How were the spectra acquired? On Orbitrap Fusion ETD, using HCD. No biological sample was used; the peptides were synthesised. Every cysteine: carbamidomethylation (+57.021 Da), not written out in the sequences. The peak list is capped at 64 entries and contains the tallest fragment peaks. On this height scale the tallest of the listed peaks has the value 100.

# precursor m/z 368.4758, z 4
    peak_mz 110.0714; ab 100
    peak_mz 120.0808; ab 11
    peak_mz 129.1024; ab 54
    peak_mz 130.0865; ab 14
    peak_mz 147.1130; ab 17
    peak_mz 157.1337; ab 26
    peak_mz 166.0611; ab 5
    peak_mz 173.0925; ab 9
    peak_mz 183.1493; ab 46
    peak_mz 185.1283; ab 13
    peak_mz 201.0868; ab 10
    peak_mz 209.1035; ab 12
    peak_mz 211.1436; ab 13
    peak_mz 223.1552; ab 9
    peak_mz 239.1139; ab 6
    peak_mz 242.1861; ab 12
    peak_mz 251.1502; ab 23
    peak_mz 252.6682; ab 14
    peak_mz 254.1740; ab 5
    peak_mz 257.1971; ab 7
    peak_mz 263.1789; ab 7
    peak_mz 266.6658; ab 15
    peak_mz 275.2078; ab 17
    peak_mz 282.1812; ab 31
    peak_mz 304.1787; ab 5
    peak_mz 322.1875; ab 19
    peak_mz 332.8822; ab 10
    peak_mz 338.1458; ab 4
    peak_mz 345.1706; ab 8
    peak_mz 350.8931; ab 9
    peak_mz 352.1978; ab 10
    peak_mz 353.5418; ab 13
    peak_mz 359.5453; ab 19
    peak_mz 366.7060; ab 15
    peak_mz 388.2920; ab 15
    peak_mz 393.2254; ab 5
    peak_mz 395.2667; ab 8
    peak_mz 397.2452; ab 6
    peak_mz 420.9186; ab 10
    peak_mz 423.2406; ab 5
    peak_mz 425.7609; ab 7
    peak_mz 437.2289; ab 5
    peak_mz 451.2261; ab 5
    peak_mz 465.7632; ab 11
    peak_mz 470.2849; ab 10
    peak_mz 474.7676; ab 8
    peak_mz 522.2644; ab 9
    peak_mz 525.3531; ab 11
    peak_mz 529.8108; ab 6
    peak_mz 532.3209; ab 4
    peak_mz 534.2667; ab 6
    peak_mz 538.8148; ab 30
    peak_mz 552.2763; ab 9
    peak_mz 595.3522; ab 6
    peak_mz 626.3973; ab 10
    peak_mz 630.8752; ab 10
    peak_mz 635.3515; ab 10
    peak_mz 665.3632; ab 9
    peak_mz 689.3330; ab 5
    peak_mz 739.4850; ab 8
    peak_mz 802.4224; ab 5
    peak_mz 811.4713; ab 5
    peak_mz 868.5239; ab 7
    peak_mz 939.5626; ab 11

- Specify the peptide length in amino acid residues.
  13 residues.

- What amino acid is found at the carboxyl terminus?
  Lysine (K)

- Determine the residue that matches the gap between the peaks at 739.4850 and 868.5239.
  The step is 129.0389; glutamate (E) has residue mass 129.0426 and matches it.

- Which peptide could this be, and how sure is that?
  PIALHAELTHLKK
Estimated probability: 99%
Other contenders: none close

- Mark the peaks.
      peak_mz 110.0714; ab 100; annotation imm H
    peak_mz 120.0808; ab 11; annotation none
    peak_mz 129.1024; ab 54; annotation y1-H2O
    peak_mz 130.0865; ab 14; annotation y1-NH3
    peak_mz 147.1130; ab 17; annotation y1
    peak_mz 157.1337; ab 26; annotation int. IA-CO
    peak_mz 166.0611; ab 5; annotation none
    peak_mz 173.0925; ab 9; annotation int. AE-CO
    peak_mz 183.1493; ab 46; annotation a2
    peak_mz 185.1283; ab 13; annotation int. IA
    peak_mz 201.0868; ab 10; annotation int. AE
    peak_mz 209.1035; ab 12; annotation int. HA
    peak_mz 211.1436; ab 13; annotation b2
    peak_mz 223.1552; ab 9; annotation int. LH-CO
    peak_mz 239.1139; ab 6; annotation int. TH
    peak_mz 242.1861; ab 12; annotation int. LK
    peak_mz 251.1502; ab 23; annotation int. LH
    peak_mz 252.6682; ab 14; annotation none
    peak_mz 254.1740; ab 5; annotation none
    peak_mz 257.1971; ab 7; annotation y2-H2O
    peak_mz 263.1789; ab 7; annotation y4^2
    peak_mz 266.6658; ab 15; annotation b5^2
    peak_mz 275.2078; ab 17; annotation y2
    peak_mz 282.1812; ab 31; annotation b3
    peak_mz 304.1787; ab 5; annotation none
    peak_mz 322.1875; ab 19; annotation int. ALH
    peak_mz 332.8822; ab 10; annotation none
    peak_mz 338.1458; ab 4; annotation int. HAE
    peak_mz 345.1706; ab 8; annotation none
    peak_mz 350.8931; ab 9; annotation none
    peak_mz 352.1978; ab 10; annotation int. LTH
    peak_mz 353.5418; ab 13; annotation none
    peak_mz 359.5453; ab 19; annotation y9^3
    peak_mz 366.7060; ab 15; annotation b7^2
    peak_mz 388.2920; ab 15; annotation y3
    peak_mz 393.2254; ab 5; annotation int. ALHA
    peak_mz 395.2667; ab 8; annotation b4
    peak_mz 397.2452; ab 6; annotation none
    peak_mz 420.9186; ab 10; annotation y11^3
    peak_mz 423.2406; ab 5; annotation none
    peak_mz 425.7609; ab 7; annotation y7-H2O^2
    peak_mz 437.2289; ab 5; annotation none
    peak_mz 451.2261; ab 5; annotation int. LHAE
    peak_mz 465.7632; ab 11; annotation none
    peak_mz 470.2849; ab 10; annotation y8^2
    peak_mz 474.7676; ab 8; annotation none
    peak_mz 522.2644; ab 9; annotation none
    peak_mz 525.3531; ab 11; annotation y4
    peak_mz 529.8108; ab 6; annotation y9-H2O^2
    peak_mz 532.3209; ab 4; annotation b5
    peak_mz 534.2667; ab 6; annotation none
    peak_mz 538.8148; ab 30; annotation y9^2
    peak_mz 552.2763; ab 9; annotation none
    peak_mz 595.3522; ab 6; annotation y10^2
    peak_mz 626.3973; ab 10; annotation y5
    peak_mz 630.8752; ab 10; annotation y11^2
    peak_mz 635.3515; ab 10; annotation none
    peak_mz 665.3632; ab 9; annotation none
    peak_mz 689.3330; ab 5; annotation none
    peak_mz 739.4850; ab 8; annotation y6
    peak_mz 802.4224; ab 5; annotation none
    peak_mz 811.4713; ab 5; annotation none
    peak_mz 868.5239; ab 7; annotation y7
    peak_mz 939.5626; ab 11; annotation y8

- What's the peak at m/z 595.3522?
  The ion observed at m/z 595.3522 is y10^2. It represents the last 10 residues (LHAELTHLKK), charge 2+.

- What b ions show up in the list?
  b2, b3, b4, b5 and b7.

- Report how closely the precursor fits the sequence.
  The calculated value is m/z 368.4752, and the resulting error is +1.5 ppm.